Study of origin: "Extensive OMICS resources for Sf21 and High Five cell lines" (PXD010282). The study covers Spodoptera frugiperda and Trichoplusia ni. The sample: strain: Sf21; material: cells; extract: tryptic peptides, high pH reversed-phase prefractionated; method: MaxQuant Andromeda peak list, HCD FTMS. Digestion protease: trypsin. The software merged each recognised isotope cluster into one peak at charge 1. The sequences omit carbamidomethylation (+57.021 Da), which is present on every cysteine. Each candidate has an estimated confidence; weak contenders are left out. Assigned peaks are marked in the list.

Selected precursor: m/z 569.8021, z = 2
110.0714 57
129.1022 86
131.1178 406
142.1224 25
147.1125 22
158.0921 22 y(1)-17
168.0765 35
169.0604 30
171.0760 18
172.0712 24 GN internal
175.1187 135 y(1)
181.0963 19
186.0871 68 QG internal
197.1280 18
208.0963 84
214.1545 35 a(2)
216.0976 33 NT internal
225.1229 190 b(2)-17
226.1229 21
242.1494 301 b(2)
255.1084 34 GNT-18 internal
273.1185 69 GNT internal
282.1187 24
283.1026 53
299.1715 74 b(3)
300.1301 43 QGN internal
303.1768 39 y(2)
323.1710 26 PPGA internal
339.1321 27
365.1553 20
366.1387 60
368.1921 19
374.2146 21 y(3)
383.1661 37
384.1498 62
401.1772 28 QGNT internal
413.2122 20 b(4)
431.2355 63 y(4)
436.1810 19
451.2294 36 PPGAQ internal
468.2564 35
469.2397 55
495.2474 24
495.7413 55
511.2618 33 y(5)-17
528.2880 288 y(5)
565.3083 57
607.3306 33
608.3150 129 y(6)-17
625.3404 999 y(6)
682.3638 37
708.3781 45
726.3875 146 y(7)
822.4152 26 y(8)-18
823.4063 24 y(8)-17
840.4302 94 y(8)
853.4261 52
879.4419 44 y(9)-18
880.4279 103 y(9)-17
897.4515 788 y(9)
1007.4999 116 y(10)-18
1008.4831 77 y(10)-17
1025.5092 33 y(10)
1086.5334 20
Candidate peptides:
#1 IQGNTPPGAQR: 99%
Monoisotopic mass: 1137.5891 Da; Error: +0.5 ppm; Measured neutral mass: 1137.590 Da